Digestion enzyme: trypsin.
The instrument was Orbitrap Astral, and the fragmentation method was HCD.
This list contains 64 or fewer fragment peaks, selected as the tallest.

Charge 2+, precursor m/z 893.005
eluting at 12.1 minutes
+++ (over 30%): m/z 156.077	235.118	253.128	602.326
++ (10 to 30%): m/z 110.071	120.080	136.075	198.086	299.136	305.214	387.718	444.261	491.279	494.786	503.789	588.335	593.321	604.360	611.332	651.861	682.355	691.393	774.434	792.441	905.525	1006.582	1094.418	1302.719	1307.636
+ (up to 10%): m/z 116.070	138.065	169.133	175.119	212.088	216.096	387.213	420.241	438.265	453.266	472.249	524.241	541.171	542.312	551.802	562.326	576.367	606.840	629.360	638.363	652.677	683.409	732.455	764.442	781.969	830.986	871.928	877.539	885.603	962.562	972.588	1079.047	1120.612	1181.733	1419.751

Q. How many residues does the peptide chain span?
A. 14 residues in total.

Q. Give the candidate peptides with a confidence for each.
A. (tmtpro)-DALSTLTNTVIVPH (99%)

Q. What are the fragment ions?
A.
156.077,y1
253.128,y2
420.241,b1
491.279,b2
604.360,b3
691.393,b4
792.441,b5
905.525,b6
1006.582,b7
1120.612,b8
138.065,y1-H2O
235.118,y2-H2O
774.434,b5-H2O
1302.719,b10-H2O
576.367,a3
764.442,a5
110.071,immonium H
305.214,cleaved tag

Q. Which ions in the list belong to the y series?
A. y1 and y2.

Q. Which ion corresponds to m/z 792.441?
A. For m/z 792.441, the assignment is b5: the first 5 residues (DALST), charge 1+.

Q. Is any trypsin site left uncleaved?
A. Zero.

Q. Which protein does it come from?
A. Plakophilin-4 (PKP4, Q99569), residues 655 to 668.